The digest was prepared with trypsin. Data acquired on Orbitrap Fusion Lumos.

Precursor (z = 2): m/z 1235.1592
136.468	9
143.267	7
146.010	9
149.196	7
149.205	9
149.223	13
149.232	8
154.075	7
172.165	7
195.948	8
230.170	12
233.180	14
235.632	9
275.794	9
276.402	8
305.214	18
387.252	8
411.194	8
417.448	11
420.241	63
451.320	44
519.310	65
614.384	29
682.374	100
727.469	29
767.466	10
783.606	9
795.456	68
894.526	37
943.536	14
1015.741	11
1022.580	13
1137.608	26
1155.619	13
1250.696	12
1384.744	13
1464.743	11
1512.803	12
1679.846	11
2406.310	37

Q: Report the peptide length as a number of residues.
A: A total of 15 residues.

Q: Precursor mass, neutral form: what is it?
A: First m/z − 1.00728, then × 2: 2468.304 Da.

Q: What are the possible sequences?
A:
- (tmtpro)-DVYIVQDLM(ox)ETDLYK(tmtpro) - firm

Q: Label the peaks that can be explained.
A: y1 at 451.320, y2 at 614.384, y3 at 727.469, y5 at 943.536, b1 at 420.241, b2 at 519.310, b3 at 682.374, b4 at 795.456, b5 at 894.526, b6 at 1022.580, b7 at 1137.608, b8 at 1250.696, y7-CH4SO at 1155.619, a4 at 767.466, whole tag at 305.214

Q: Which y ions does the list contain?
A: y1, y2, y3 and y5.

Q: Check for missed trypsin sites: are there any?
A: No missed sites.

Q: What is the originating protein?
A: Mitogen-activated protein kinase 1 (Mapk1, P63085), residues 98 to 112; it is shared, with other genes numbering 2.